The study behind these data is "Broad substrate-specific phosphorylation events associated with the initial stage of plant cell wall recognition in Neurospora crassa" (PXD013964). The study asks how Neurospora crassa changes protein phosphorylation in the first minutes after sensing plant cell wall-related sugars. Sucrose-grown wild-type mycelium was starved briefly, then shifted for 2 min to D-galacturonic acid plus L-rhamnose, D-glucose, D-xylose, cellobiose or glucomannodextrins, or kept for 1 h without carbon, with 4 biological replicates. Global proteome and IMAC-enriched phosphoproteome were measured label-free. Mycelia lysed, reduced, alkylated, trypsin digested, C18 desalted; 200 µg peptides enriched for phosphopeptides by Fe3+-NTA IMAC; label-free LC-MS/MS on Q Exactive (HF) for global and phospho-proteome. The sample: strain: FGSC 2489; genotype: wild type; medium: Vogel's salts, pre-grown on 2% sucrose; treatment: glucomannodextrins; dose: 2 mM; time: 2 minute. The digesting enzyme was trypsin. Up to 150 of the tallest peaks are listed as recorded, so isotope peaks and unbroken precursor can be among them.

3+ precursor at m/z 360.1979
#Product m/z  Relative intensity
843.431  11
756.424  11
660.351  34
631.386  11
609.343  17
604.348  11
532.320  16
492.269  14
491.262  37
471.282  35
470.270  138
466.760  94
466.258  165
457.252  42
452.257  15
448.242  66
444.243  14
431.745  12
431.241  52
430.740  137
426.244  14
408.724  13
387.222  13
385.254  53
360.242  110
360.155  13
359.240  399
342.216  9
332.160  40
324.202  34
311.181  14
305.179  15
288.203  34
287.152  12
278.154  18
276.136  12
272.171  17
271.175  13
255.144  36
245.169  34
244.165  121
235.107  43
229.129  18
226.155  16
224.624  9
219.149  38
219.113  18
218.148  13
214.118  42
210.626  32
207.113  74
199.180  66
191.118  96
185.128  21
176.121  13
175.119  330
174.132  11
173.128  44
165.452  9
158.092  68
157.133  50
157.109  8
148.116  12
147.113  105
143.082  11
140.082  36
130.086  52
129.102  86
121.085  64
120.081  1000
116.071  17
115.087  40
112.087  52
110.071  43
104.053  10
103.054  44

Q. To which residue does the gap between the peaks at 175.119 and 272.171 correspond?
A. Taking the difference yields 97.052, in agreement with proline (P), residue mass 97.053.

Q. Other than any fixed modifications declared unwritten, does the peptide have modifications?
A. No, none to report.

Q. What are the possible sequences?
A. FASFRPTPR
Posterior probability: 99%
Also possible: none in contention

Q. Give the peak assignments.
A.
175.119  y_1
272.171  y_2
470.270  y_4
387.222  y_6(2+)
430.740  y_7(2+)
466.258  y_8(2+)
219.113  b_2
157.109  y_1-18
158.092  y_1-17
255.144  y_2-17
452.257  y_4-18
609.343  y_5-17
305.179  y_5-17(2+)
756.424  y_6-17
457.252  y_8-18(2+)
191.118  a_2
278.154  a_3
207.113  int. SF-28
235.107  int. SF
112.087  Imm-R-17
120.081  Imm-F
121.085  Imm-F isotope
176.121  y_1 isotope
431.241  y_7(2+) isotope
431.745  y_7(2+) 2nd isotope
466.760  y_8(2+) isotope

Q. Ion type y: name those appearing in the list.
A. y1, y2, y4, y6, y7 and y8.

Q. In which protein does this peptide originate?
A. DUF1783-domain-containing protein (NCU06748, Q1K8T7), residues 150 to 158.

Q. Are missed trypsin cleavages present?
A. Zero.